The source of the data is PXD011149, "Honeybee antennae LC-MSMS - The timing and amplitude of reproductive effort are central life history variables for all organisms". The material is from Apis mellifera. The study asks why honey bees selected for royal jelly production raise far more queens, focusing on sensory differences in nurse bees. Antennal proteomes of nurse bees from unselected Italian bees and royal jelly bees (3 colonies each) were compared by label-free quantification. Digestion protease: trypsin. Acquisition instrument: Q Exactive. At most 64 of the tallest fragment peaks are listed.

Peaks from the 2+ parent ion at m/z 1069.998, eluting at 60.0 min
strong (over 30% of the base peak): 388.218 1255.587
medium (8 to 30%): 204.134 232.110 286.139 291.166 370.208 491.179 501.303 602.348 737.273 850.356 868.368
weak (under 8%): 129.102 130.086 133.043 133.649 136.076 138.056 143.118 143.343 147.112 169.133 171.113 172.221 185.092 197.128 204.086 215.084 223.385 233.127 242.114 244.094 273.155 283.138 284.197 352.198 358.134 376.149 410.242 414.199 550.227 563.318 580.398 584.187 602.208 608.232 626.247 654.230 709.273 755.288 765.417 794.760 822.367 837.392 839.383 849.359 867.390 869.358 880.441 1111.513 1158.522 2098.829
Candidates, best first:
1) GILGDANNEPYDDYTLPSGK | 99%
Modified residues: none; Elemental formula: C93H139N23O35; Theoretical neutral mass: 2137.9804 Da; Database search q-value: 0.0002; Taxon: Apis mellifera; Precursor neutral mass: 2137.981 Da
Annotation: y4 = 388.218; y11 = 1255.587; y5 = 501.303; internal-PYDD = 491.179; y3 = 291.166; y2 = 204.134; y4-18 = 370.208; y6 = 602.348; internal-LGD = 286.139; a2 = 143.118; b2 = 171.113; internal-PYD = 376.149; y7 = 765.417; y8 = 880.441; y10 = 1158.522; internal-PYDDYT = 755.288; y1 = 147.112; internal-NNE = 358.134; Imm-Y = 136.076; y1-18 = 129.102; b3 = 284.197; b9-17 = 867.390; internal-NE = 244.094; internal-PSG = 242.114; y1-17 = 130.086; internal-PS = 185.092; y3-18 = 273.155